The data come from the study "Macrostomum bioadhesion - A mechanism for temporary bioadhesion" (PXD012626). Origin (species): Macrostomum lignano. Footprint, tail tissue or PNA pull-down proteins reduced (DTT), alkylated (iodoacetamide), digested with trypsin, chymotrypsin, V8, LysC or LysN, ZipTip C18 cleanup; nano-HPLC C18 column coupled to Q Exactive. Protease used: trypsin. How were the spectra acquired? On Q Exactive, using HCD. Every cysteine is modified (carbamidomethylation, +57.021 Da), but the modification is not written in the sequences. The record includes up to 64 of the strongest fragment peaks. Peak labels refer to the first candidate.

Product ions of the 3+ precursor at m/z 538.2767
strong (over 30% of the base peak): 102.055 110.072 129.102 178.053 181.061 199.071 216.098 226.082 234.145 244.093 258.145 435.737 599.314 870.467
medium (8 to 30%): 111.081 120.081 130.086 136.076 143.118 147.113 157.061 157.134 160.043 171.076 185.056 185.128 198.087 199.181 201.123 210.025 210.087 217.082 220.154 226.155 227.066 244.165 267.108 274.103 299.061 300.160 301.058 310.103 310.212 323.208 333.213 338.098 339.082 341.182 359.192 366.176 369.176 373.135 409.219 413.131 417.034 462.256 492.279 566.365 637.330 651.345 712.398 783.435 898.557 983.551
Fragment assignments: 147.11: y1, 234.15: y2, 333.21: y3, 462.26: y4, 599.31: y5, 300.16: y5++, 712.40: y6, 783.44: y7, 870.47: y8, 435.74: y8++, 983.55: y9, 492.28: y9++, 244.09: b2, 373.14: b3, 129.10: y1-H2O, 130.09: y1-NH3, 226.08: b2-H2O, 227.07: b2-NH3, 216.10: a2, 157.13: AL-CO internal, 185.13: AL internal, 199.07: ES-H2O internal, 201.12: IS internal, 217.08: ES internal, 258.15: SGL internal, 267.11: HE internal, 274.10: ESG internal, 366.18: HEV internal, 409.22: SALH internal, 102.06: imm. E, 110.07: imm. H
Candidates, best first:
* NEESGLISALHEVSK: 0.99
Modified residues: none
Chemical formula: C68H113N19O26
Calculated mass: 1611.8104 Da
Error: -1.3 ppm
Explained intensity: 63%
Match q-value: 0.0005
Precursor neutral mass: 1611.808 Da
Residues the ladder does not order: N1-E2, S4-L6